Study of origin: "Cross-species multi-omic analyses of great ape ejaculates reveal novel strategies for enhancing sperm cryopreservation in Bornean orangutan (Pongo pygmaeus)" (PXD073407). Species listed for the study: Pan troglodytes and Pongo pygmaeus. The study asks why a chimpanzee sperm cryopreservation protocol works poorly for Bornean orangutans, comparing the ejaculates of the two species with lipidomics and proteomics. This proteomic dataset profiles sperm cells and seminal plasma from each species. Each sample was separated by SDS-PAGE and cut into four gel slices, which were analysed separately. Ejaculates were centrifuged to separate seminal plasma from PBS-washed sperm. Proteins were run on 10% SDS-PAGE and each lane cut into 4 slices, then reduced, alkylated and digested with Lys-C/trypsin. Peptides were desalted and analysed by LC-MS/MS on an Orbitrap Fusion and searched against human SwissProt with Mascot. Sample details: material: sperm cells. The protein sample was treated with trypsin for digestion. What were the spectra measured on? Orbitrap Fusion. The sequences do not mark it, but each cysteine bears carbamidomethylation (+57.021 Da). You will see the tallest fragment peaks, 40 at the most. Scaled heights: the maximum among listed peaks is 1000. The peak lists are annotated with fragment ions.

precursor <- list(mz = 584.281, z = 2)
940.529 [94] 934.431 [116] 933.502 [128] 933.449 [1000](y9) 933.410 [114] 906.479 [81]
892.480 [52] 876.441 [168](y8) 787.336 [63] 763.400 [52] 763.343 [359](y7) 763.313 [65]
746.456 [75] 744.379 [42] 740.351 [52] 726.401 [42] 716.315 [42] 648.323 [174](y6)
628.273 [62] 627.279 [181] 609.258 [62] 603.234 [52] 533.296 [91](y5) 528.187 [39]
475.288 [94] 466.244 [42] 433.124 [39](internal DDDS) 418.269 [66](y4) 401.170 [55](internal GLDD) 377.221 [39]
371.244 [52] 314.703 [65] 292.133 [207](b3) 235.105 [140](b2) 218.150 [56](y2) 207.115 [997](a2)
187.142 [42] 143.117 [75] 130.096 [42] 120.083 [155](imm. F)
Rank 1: SFGLDDDSLAK
Confidence: confident, 99%
Next best: none close
Modifications: none
Calculated mass: 1166.5455 Da
Share of listed intensity explained: 65%
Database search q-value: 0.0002
Species: Pan troglodytes
Measured neutral mass: 1166.547 Da
Order taken from the database: S1-F2, S8-L9, A10-K11